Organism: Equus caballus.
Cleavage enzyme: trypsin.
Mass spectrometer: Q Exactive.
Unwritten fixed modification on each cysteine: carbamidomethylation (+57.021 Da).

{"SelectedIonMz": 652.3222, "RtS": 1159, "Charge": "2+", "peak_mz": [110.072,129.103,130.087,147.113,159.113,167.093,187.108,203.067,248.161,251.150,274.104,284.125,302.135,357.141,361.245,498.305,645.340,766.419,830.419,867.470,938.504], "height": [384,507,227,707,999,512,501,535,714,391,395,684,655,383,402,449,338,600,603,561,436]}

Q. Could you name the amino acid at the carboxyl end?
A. K = lysine.

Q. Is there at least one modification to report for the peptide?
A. Yes, specifically oxidation on M8.

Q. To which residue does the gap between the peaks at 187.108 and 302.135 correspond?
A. Delta = 115.027; match: aspartate (D) (residue mass 115.027).

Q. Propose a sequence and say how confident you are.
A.
  VSDATGQM[Oxidation]HLTK	99%

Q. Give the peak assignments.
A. 147.11 (y1+); 248.16 (y2+); 361.25 (y3+); 498.31 (y4+); 645.34 (y5+); 830.42 (y7+); 187.11 (b2+); 302.14 (b3+); 129.10 (y1-H2O+); 130.09 (y1-NH3+); 766.42 (y7-CH4SO+); 867.47 (y8-CH4SO+); 938.50 (y9-CH4SO+); 284.13 (b3-H2O+); 159.11 (a2+); 203.07 (internal-SD); 251.15 (internal-HL); 274.10 (internal-SDA); 110.07 (Imm-H)

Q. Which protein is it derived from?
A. Macrophage-capping protein (CAPG, A0A3Q2H7R9), residues 360 to 371.

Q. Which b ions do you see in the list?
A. b2 and b3.